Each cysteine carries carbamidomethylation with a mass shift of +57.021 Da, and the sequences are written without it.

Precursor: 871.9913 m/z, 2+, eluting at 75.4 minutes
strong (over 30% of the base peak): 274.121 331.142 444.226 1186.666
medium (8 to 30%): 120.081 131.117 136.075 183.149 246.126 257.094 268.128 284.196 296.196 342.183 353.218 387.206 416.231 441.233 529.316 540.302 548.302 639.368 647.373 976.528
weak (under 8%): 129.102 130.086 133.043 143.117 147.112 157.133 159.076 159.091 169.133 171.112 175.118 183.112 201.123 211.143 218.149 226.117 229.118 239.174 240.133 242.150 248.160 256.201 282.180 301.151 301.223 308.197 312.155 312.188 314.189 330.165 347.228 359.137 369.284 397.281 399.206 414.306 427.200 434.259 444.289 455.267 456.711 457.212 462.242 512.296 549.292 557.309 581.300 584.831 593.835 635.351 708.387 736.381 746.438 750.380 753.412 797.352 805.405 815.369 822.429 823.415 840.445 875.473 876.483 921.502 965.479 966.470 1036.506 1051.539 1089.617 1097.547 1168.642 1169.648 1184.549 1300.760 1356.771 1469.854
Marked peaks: y1 147.112, y2 248.160, y3 347.228, y4 434.259, y5 548.302, y6 647.373, y7 746.438, y8 875.473, y9 976.528, y10 1089.617, y11 1186.666, y11++ 593.835, y13 1356.771, y14 1469.854, b2 274.121, b3 387.206, b4 444.226, b5 557.309, y1-H2O 129.102, y1-NH3 130.086, y11-H2O 1168.642, y11-NH3 1169.648, y11-H2O++ 584.831, a2 246.126, a4 416.231, a5 529.316, LG-CO internal 143.117, LG internal 171.112, VT-H2O internal 183.112, IP-CO internal 183.149, VT internal 201.123, IP internal 211.143, EV internal 229.118, LGI internal 284.196, VNS internal 301.151, TEV-H2O internal 312.155, PLT internal 312.188, TEV internal 330.165, CLG internal 331.142, PLTE internal 441.233, PLTEV internal 540.302, PLTEVV internal 639.368, imm(C(cam)) 133.043
What it could be:
#1 LCLGIPLTEVVNSVTK	99%
Modified residues: only the fixed ones | Mass error: +1.9 ppm | Intensity explained: 66% | Backbone bonds with an ion: 14 of 15 | Organism: Phaeodactylum tricornutum | Order taken from the database: L1-C2

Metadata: The specimen is from Phaeodactylum tricornutum. Sample details: material: cells. Protease for the digest: trypsin. Instrument used: Q Exactive Plus.